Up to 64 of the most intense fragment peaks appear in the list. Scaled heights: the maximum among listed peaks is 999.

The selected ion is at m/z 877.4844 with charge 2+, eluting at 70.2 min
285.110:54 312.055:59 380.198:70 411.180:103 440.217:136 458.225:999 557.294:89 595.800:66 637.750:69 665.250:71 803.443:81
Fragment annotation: 458.225 -> y5 | 557.294 -> y6 +V | 803.443 -> b7 | 440.217 -> y5-H2O
Plausible peptides:
- KVGINYQPPTVVPGGDL (prob. 60%)
- anything else (prob. 40%)

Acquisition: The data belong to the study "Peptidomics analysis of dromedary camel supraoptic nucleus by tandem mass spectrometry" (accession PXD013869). Species: Camelus dromedarius. Sample conditions: run type: fraction series; material: supraoptic nucleus; setting: winter; extract: aqueous 2,5-dihydroxybenzoic acid extract, C18 HPLC fraction. Digestion protocol: none (no protease). The experiment used impact HD as its mass spectrometer.